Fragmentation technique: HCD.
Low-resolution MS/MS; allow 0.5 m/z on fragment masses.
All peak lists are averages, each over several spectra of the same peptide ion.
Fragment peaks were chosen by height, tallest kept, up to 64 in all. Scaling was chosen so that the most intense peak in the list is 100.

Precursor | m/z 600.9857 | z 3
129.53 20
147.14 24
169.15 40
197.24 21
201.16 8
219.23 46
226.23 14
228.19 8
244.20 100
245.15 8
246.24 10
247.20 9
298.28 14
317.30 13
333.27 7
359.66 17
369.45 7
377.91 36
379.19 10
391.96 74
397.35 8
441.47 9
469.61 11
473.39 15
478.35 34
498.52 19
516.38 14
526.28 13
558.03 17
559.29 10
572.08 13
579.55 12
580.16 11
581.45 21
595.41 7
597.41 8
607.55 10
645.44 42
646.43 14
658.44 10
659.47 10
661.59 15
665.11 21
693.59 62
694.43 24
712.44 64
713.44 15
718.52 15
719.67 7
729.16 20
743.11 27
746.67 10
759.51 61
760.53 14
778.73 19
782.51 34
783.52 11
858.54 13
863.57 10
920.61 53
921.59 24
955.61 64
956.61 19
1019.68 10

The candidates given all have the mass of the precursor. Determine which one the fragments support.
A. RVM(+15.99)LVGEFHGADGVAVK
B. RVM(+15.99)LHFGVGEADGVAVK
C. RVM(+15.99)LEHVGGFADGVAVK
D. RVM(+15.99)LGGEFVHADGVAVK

C: RVM(+15.99)LEHVGGFADGVAVK.

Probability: 99%
Labelled peaks: 391.96 b6 2+ | 693.59 b13 2+ | 920.61 y10 | 645.44 b5 | 782.51 b6 | 743.11 b14 2+ | 147.14 y1 | 921.59 y10 isotope | 665.11 b12 2+ | 778.73 b15 2+ | 498.52 b9 2+ or b4-H2O | 473.39 y5 | 646.43 b5 isotope | 516.38 b4 | 572.08 b10 2+ | 317.30 y3 | 783.52 b6 isotope | 1019.68 y11 | 863.57 y9 or b7-H2O | 246.24 y2 | 659.47 y7 | 607.55 b11 2+ | 441.47 b7 2+ | 595.41 p-H2O 3+